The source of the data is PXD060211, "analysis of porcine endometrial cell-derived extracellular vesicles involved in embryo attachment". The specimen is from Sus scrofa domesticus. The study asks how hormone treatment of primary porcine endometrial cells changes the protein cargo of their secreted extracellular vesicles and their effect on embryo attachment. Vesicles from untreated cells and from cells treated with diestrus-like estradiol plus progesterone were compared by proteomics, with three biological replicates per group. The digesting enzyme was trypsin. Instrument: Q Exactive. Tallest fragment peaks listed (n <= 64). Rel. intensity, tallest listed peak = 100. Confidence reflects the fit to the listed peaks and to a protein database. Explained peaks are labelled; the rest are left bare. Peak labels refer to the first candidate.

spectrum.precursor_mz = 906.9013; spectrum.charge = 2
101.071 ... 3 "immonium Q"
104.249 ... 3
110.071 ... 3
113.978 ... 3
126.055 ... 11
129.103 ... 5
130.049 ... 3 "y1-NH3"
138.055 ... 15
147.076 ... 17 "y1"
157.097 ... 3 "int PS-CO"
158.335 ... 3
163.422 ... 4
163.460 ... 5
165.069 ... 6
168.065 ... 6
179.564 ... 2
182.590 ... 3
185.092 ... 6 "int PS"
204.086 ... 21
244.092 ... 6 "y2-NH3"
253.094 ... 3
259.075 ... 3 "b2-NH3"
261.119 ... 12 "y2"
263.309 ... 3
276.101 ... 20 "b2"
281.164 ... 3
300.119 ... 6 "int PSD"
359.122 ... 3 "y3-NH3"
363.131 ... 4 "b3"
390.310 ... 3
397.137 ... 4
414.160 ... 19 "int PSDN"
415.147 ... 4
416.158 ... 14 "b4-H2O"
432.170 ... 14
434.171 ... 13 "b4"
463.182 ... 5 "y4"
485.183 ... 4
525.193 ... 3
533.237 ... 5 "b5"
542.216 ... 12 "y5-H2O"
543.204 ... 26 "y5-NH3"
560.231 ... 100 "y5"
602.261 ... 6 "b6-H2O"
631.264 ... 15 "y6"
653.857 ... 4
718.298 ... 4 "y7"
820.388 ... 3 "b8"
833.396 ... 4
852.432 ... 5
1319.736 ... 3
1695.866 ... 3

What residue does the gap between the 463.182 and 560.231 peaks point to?
They sit 97.049 apart, and that matches proline (P) (residue mass 97.053).

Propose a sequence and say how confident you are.
M[Oxidation]QSAVSISSSTSAPSDNQ
How sure: 99%
Next best: -